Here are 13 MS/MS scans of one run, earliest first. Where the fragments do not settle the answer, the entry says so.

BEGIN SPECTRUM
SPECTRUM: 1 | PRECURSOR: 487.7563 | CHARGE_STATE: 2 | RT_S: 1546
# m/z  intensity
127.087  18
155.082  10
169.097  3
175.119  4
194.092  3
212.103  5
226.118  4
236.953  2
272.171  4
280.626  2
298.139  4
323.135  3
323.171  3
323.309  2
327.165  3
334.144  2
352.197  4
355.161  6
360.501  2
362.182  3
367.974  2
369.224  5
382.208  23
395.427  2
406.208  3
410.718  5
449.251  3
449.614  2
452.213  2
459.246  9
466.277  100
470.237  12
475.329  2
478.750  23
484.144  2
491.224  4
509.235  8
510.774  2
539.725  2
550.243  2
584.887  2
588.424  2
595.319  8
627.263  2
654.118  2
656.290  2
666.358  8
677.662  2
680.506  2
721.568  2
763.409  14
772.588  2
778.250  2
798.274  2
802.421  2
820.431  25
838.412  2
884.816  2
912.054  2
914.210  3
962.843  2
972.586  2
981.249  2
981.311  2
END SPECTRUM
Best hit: GPGPAEPPPR [99%]
Matched intensity: 78%
Source protein: Leucine--tRNA ligase (CHLRE_06g293582v5, A0A2K3DQF5)
Observed mass: 973.498 Da
Fragment assignments: 127.087 -> a2 | 155.082 -> b2 | 169.097 -> int PA | 175.119 -> y1 | 194.092 -> b3-H2O | 212.103 -> b3 | 226.118 -> int GPA | 272.171 -> y2 | 298.139 -> int PAE | 323.171 -> int PGPA | 352.197 -> y3-NH3 | 355.161 -> int GPAE | 362.182 -> b5-H2O | 369.224 -> y3 | 382.208 -> y7^2 | 410.718 -> y8^2 | 449.251 -> y4-NH3 | 452.213 -> int PGPAE | 459.246 -> y9^2 | 466.277 -> y4 | 478.750 -> precursor-H2O^2 | 491.224 -> b6-H2O | 509.235 -> b6 | 595.319 -> y5 | 666.358 -> y6 | 763.409 -> y7 | 802.421 -> y8-H2O | 820.431 -> y8

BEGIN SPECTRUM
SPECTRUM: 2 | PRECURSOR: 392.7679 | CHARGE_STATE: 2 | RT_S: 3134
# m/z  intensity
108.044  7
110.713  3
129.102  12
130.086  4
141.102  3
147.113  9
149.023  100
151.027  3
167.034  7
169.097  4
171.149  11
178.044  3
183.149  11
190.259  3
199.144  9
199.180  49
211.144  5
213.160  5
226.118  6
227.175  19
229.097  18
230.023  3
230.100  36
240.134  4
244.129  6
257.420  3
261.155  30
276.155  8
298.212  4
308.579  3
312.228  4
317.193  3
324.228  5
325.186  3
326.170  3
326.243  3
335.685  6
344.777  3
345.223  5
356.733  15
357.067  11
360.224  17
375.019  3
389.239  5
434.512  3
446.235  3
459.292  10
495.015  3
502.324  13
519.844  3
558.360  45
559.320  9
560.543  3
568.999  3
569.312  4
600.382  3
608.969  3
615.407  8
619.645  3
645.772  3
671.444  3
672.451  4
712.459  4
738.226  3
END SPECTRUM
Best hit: LIVVVNK [99%]
Matched intensity: 36%
Source protein: Tr-type G domain-containing protein (CHLRE_06g284750v5, A0A2K3DPW5)
Observed mass: 783.521 Da
Fragment assignments: 129.102 -> y1-H2O | 130.086 -> y1-NH3 | 147.113 -> y1 | 199.180 -> a2 | 227.175 -> b2 | 244.129 -> y2-NH3 | 261.155 -> y2 | 298.212 -> int VVV | 312.228 -> int IVV | 326.243 -> b3 | 360.224 -> y3 | 459.292 -> y4 | 558.360 -> y5 | 671.444 -> y6

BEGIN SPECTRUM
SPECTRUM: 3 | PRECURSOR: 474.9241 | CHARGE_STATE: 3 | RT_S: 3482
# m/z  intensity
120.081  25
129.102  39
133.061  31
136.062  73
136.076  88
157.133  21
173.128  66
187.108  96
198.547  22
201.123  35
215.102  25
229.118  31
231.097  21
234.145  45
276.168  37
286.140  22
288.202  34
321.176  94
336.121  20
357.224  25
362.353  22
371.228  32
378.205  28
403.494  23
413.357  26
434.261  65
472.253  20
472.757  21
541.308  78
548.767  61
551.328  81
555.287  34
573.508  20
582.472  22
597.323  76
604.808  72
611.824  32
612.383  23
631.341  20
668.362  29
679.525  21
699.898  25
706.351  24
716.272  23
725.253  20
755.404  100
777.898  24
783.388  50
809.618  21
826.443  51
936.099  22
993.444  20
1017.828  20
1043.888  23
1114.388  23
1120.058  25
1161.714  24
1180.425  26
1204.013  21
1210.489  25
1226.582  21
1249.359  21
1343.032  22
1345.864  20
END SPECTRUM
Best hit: TVRPSVDAYLSSK [99%]
Matched intensity: 40%
Source protein: Uncharacterized protein (CHLRE_06g270750v5, A0A2K3DND3)
Observed mass: 1421.750 Da
Fragment assignments: 129.102 -> y1-H2O | 136.076 -> Y immonium | 173.128 -> a2 | 201.123 -> b2 | 234.145 -> y2 | 286.140 -> int VDA | 321.176 -> y3 | 357.224 -> b3 | 378.205 -> b7^2 | 434.261 -> y4 | 541.308 -> b5 | 597.323 -> y5 | 611.824 -> y11^2 | 668.362 -> y6 | 755.404 -> b7 | 783.388 -> y7 | 826.443 -> b8

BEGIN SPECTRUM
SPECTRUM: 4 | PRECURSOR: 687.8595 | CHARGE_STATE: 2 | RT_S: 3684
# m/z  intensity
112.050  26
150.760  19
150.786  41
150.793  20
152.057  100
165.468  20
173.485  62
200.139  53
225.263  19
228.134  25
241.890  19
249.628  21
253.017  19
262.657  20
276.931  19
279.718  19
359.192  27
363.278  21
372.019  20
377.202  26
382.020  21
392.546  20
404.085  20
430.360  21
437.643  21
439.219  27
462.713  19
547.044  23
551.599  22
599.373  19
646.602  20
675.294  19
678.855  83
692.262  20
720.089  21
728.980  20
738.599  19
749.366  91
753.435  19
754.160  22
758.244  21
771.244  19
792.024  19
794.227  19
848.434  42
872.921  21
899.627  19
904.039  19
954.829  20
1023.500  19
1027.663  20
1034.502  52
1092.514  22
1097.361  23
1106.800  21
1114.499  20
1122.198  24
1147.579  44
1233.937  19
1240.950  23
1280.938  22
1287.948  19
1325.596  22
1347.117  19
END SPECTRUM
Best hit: QVLDAVGESVETK [90%]
Matched intensity: 28%
Source protein: Amine oxidase domain-containing protein (CHLRE_09g407200v5, A0A2K3DFE7)
Observed mass: 1373.704 Da
Fragment assignments: 200.139 -> a2 | 228.134 -> b2 | 359.192 -> y3-H2O | 377.202 -> y3 | 439.219 -> b4-NH3 | 678.855 -> precursor-H2O^2 | 749.366 -> y7 | 848.434 -> y8 | 1034.502 -> y10 | 1147.579 -> y11

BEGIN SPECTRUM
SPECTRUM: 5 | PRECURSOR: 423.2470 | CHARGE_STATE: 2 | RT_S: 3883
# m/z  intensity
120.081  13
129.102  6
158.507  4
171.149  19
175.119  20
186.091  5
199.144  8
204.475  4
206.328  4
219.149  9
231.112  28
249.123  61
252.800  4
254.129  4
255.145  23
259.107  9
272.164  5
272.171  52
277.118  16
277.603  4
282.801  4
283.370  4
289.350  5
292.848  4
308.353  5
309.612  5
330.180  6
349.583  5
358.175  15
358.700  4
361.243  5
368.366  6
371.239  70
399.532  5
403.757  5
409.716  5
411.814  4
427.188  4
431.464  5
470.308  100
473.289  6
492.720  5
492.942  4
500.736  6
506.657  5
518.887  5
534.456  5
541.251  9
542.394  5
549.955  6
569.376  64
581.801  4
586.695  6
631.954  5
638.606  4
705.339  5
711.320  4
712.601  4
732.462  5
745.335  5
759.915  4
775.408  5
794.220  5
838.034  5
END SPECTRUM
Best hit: EFVVVPR [99%]
Matched intensity: 63%
Source protein: SET domain-containing protein (CHLRE_08g367350v5, A0A2K3DGZ7)
Observed mass: 844.479 Da
Fragment assignments: 120.081 -> F immonium | 171.149 -> int VV-CO | 175.119 -> y1 | 199.144 -> int VV | 249.123 -> a2 | 255.145 -> y2-NH3 | 259.107 -> b2-H2O | 272.171 -> y2 | 277.118 -> b2 | 358.175 -> b3-H2O | 371.239 -> y3 | 470.308 -> y4 | 569.376 -> y5

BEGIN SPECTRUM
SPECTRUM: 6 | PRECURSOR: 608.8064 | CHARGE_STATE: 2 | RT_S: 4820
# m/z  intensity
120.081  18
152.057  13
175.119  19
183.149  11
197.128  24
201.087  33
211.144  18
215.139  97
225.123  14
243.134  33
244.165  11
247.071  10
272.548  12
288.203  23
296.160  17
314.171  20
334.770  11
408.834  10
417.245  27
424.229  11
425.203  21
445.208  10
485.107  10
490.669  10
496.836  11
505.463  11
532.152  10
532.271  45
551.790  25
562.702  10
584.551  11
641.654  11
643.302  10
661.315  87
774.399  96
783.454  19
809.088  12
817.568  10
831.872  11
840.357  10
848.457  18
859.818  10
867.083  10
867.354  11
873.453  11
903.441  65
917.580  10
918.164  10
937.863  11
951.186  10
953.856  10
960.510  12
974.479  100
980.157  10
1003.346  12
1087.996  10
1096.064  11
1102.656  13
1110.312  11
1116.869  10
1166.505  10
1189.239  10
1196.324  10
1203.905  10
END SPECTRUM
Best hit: ELAELEDELR [99%]
Matched intensity: 55%
Source protein: DNA topoisomerase I (CHLRE_03g178600v5, A0A2K3DXL6)
Observed mass: 1215.598 Da
Fragment assignments: 175.119 -> y1 | 201.087 -> int AE | 215.139 -> a2 | 225.123 -> b2-H2O | 243.134 -> b2 | 288.203 -> y2 | 296.160 -> b3-H2O | 314.171 -> b3 | 417.245 -> y3 | 425.203 -> b4-H2O | 532.271 -> y4 | 643.302 -> y5-H2O | 661.315 -> y5 | 774.399 -> y6 | 903.441 -> y7 | 974.479 -> y8

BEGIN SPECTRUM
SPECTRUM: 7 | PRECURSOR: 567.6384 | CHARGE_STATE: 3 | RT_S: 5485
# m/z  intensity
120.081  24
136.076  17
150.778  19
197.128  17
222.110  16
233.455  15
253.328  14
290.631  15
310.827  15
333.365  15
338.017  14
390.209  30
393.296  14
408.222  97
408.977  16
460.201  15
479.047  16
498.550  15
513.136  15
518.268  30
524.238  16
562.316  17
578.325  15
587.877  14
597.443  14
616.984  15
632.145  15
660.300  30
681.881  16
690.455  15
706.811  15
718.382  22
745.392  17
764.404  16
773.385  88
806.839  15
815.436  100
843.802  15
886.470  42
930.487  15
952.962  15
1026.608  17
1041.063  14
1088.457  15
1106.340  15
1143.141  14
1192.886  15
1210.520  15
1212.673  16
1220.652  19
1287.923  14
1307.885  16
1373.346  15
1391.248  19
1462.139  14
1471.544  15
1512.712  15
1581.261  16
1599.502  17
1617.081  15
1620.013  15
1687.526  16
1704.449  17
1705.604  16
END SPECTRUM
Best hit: KGEMVDLIPSIQGASR [90%]
Matched intensity: 35%
Source protein: Elongation factor Tu, chloroplastic (CHLRE_07g335200v5, A8JCK3)
Observed mass: 1699.893 Da
Fragment assignments: 390.209 -> y4 | 408.222 -> y8^2 | 518.268 -> y5 | 660.300 -> b6 | 718.382 -> y7 | 745.392 -> a7 | 773.385 -> b7 | 815.436 -> y8 | 886.470 -> b8

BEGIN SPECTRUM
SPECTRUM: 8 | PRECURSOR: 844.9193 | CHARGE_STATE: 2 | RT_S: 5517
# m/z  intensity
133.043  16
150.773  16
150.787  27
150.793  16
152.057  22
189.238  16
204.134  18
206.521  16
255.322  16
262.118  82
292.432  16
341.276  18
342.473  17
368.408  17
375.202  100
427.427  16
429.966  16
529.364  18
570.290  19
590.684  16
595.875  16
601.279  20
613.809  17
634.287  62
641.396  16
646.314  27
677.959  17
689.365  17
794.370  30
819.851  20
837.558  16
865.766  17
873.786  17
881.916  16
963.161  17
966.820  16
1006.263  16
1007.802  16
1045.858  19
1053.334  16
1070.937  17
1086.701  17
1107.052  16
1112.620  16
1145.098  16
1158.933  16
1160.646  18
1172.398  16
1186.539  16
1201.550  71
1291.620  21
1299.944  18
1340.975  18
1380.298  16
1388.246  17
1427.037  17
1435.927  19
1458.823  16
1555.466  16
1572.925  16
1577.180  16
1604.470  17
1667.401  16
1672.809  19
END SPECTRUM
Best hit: FNLIPANVADPGADM[+15.9949]K [90%]
Matched intensity: 26%
Observed mass: 1687.824 Da
Fragment assignments: 262.118 -> b2 | 375.202 -> b3 | 570.290 -> y6-CH4SO | 601.279 -> y12^2 | 634.287 -> y6 | 1201.550 -> y12

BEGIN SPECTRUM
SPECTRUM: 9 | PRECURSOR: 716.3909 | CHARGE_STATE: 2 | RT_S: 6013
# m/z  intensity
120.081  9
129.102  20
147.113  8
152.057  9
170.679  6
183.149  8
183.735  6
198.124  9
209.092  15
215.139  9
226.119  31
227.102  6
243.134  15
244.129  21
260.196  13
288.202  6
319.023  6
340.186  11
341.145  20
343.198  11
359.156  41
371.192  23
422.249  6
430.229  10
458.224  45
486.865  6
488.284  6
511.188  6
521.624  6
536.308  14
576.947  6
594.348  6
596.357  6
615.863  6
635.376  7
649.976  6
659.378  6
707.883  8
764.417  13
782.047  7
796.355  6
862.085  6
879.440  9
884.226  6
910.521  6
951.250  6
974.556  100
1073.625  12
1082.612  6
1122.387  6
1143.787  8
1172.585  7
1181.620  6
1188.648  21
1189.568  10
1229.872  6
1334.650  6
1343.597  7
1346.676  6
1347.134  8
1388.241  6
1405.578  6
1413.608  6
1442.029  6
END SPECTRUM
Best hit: DKDVPLEVFELK [99%]
Matched intensity: 61%
Source protein: Eukaryotic translation initiation factor 3 subunit B (CHLRE_03g190100v5, A8IRV6)
Observed mass: 1430.767 Da
Fragment assignments: 120.081 -> F immonium | 129.102 -> y1-H2O | 147.113 -> y1 | 215.139 -> int LE-CO | 226.119 -> b2-H2O | 227.102 -> b2-NH3 | 243.134 -> int LE | 244.129 -> b2 | 260.196 -> y2 | 340.186 -> int PLE | 341.145 -> b3-H2O | 343.198 -> int KDV | 359.156 -> b3 | 430.229 -> a4 | 458.224 -> b4 | 536.308 -> y4 | 635.376 -> y5 | 764.417 -> y6 | 879.440 -> b8-NH3 | 974.556 -> y8 | 1073.625 -> y9 | 1172.585 -> b10 | 1188.648 -> y10

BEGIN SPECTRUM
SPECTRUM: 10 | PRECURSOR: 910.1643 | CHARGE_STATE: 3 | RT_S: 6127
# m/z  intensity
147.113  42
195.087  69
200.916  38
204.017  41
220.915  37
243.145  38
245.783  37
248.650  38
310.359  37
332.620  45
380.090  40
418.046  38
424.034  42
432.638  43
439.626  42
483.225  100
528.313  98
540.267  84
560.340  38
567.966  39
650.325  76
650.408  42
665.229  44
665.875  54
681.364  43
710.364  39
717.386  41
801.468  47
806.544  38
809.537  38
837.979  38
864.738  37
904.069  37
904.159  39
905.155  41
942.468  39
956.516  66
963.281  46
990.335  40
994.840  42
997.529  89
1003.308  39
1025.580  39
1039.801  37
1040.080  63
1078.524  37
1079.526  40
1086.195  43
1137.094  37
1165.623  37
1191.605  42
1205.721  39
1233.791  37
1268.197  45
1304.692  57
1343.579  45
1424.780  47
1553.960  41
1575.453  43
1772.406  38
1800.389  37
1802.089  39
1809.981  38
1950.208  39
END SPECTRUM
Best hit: GHLDNISNNLLIGAINIENGKPNAVK [90%]
Matched intensity: 29%
Source protein: Aconitate hydratase, mitochondrial (CHLRE_01g042750v5, A0A2K3E7I5)
Observed mass: 2727.471 Da
Fragment assignments: 147.113 -> y1 | 195.087 -> b2 | 483.225 -> b9^2 | 528.313 -> y5 | 650.325 -> b6 | 681.364 -> b13^2 | 904.159 -> precursor-H2O^3 | 956.516 -> y9 | 1040.080 -> y20^2 | 1078.524 -> b10 | 1079.526 -> b10 M+1 | 1165.623 -> y11-H2O | 1191.605 -> b11 | 1304.692 -> b12 | 1424.780 -> y14

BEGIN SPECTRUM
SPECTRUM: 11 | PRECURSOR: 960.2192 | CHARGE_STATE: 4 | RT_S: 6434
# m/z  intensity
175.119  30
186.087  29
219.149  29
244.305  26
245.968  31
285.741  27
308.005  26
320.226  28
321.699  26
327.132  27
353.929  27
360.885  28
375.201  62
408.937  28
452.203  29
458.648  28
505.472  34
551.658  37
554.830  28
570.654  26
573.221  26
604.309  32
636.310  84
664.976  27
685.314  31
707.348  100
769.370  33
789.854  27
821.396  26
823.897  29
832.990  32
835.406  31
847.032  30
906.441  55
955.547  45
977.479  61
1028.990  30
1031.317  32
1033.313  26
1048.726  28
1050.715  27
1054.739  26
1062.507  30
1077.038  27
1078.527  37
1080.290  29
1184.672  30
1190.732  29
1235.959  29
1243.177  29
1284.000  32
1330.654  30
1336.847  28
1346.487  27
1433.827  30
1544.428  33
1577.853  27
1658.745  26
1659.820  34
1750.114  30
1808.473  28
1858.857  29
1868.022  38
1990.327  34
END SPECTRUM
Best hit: FVQSAAISPLFDHVVM[+15.9949]GGGQDASQVTTTAAQAGGFEAR [60%]; none of these [40%]
Observed mass: 3836.848 Da
Fragment assignments: 175.119 -> y1 | 186.087 -> int AGG | 219.149 -> a2 | 375.201 -> b3 | 604.309 -> b6 | 636.310 -> y6 | 707.348 -> y7 | 835.406 -> y8 | 906.441 -> y9 | 977.479 -> y10 | 1078.527 -> y11

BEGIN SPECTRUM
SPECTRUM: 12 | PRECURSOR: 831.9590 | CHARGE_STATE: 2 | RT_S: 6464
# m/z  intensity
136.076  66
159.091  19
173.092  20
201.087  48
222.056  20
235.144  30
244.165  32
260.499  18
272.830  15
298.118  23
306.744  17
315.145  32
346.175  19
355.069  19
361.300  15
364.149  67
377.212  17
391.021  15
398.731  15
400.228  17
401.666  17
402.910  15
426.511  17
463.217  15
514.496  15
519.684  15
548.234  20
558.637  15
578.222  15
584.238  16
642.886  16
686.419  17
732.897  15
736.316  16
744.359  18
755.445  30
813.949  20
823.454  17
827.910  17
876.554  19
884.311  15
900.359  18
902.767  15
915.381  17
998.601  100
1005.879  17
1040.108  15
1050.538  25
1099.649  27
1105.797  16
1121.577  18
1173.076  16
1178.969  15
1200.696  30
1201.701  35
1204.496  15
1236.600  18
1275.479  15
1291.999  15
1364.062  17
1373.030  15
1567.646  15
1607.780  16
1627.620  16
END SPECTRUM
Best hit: AEYVTTPIFGLQVPK [90%]
Matched intensity: 33%
Source protein: phosphoenolpyruvate carboxykinase (ATP) (CHLRE_02g141400v5, A8J0N7)
Observed mass: 1661.903 Da
Fragment assignments: 136.076 -> Y immonium | 173.092 -> a2 | 201.087 -> b2 | 244.165 -> y2 | 364.149 -> b3 | 463.217 -> b4 | 744.359 -> b7-H2O | 998.601 -> y9 | 1099.649 -> y10 | 1200.696 -> y11 | 1201.701 -> y11 M+1

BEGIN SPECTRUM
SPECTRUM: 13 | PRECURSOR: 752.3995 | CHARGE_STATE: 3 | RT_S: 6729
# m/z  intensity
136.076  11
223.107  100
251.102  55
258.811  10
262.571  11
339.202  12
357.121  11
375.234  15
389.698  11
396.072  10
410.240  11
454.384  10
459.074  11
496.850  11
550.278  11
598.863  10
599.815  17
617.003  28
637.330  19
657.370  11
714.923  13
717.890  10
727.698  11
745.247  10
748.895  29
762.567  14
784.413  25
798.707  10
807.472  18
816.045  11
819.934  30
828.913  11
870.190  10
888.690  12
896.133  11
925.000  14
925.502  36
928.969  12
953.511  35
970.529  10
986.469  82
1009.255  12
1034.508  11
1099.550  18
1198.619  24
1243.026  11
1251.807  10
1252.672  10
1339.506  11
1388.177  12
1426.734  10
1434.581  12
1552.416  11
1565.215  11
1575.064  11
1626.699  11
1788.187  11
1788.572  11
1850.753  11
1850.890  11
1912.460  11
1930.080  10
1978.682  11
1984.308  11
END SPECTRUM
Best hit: SYVGPLAAAQVVLPHDFDSIR [99%]
Matched intensity: 46%
Source protein: Suppressor of forked domain-containing protein (CHLRE_16g670300v5, A0A2K3CUA0)
Observed mass: 2254.177 Da
Fragment assignments: 136.076 -> Y immonium | 223.107 -> a2 | 251.102 -> b2 | 339.202 -> int GPLA | 375.234 -> y3 | 550.278 -> y9^2 | 599.815 -> y10^2 | 637.330 -> y5 | 748.895 -> y13^2 | 784.413 -> y14^2 | 819.934 -> y15^2 | 925.000 -> y17^2 | 953.511 -> y18^2 | 986.469 -> y8 | 1099.550 -> y9 | 1198.619 -> y10

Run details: The analysed material came from Chlamydomonas reinhardtii. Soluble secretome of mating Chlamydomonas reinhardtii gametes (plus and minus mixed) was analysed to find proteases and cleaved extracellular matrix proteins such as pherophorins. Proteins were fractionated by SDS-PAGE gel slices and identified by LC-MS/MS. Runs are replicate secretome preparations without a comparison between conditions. Recorded for this sample: material: soluble secretome of mating gametes; extract: SDS-PAGE gel slice, tryptic digest. Digest: trypsin. The mass spectrometer was Orbitrap Fusion.